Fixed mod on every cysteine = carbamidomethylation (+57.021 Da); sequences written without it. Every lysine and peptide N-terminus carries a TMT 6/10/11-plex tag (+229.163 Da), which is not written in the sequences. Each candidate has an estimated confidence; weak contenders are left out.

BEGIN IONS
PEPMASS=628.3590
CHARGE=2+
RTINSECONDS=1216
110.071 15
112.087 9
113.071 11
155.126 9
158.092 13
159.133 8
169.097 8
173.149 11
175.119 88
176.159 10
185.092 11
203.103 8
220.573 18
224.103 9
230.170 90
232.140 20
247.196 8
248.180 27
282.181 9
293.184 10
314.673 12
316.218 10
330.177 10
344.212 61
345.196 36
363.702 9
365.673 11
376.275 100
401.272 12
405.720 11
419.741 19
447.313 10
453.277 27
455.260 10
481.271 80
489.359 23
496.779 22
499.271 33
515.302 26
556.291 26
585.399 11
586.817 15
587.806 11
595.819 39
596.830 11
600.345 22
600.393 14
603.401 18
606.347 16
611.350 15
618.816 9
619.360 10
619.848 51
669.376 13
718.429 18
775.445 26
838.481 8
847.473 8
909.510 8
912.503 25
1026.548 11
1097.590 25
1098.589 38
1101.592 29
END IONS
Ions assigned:
y1 +R	175.119
y7	775.445
y8 +H	912.503
b1 +N	344.212
b2 +H	481.271
b5 +FPL	838.481
b5++	419.741
b6 +A	909.510
b6++	455.260
y1-NH3	158.092
y3-NH3	330.177
y6-NH3	611.350
b7-H2O++	496.779
a1	316.218
a2	453.277
a3	600.345
parent-NH3++	619.848
int(PLA)	282.181
imm(H)	110.071
imm(R-NH3)	112.087
intact tag	230.170
Top hit: NHFPLATAR
Probability correct: 98%
Modifications: only the fixed ones; Elemental formula: C54[13C]4H91N16[15N]O14; Calculated mass: 1254.7036 Da; Mass error: -0.1 ppm; Bonds covered: 5 of 8; Neutral mass: 1254.703 Da; Residues the ladder does not order: F3-L5, T7-A8

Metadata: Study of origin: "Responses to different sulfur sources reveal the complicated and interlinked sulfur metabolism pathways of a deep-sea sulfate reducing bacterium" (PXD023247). The sample was sourced from Oceanidesulfovibrio marinus. The sample: run type: fraction series; strain: CS1; material: cells. The sample was digested using trypsin. Spectra were acquired by HCD fragmentation; the instrument was Q Exactive Plus.